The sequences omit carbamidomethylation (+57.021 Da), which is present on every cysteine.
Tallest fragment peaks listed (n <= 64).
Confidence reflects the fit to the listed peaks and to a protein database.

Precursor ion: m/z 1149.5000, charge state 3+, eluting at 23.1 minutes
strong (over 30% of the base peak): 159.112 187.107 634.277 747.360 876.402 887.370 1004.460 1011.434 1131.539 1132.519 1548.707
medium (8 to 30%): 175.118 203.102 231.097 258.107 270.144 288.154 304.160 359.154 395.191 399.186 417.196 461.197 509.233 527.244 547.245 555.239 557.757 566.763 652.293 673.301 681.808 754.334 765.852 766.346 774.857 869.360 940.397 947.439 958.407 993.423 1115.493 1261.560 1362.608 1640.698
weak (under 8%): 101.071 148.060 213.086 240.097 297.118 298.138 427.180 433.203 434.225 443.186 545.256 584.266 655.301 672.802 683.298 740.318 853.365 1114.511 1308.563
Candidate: LAEQ[Deamidated]AERYDDMATCMKAVTEQGAELSNEER
Certainty: 85%
Alternatives: another sequence or form (prob. 15%)
Monoisotopic mass: 3445.5072 Da
Precursor error: -8.4 ppm
Protein: 14-3-3 protein theta (YWHAQ, P27348)
Taxon: Homo sapiens
Observed mass: 3445.478 Da
Peak annotations: y9 = 1004.460, y5 = 634.277, y6 = 747.360, y7 = 876.402, y10 = 1132.519, y8 = 947.439, TE internal = 231.097, TEQ internal = 359.154, y4 = 547.245, y10-17 = 1115.493, y12(2+) = 681.808, y12 = 1362.608, y2 = 304.160, y11 = 1261.560, y10(2+) = 566.763, y12-17(2+) = 673.301, EQ internal = 258.107, y10-18(2+) = 557.757, y1 = 175.118, TE-28 internal = 203.102, b17(2+) = 993.423, y3 = 433.203, TE-18 internal = 213.086, imm Q = 101.071, EQ-18 internal = 240.097, y10-18 = 1114.511, y12-18(2+) = 672.802

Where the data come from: Organism(s): Homo sapiens. Experimental condition: strain: HEK293; material: cells; extract: total proteome; method: SILAC labelling; fraction: 05. The protease used was trypsin. Ions fragmented via HCD.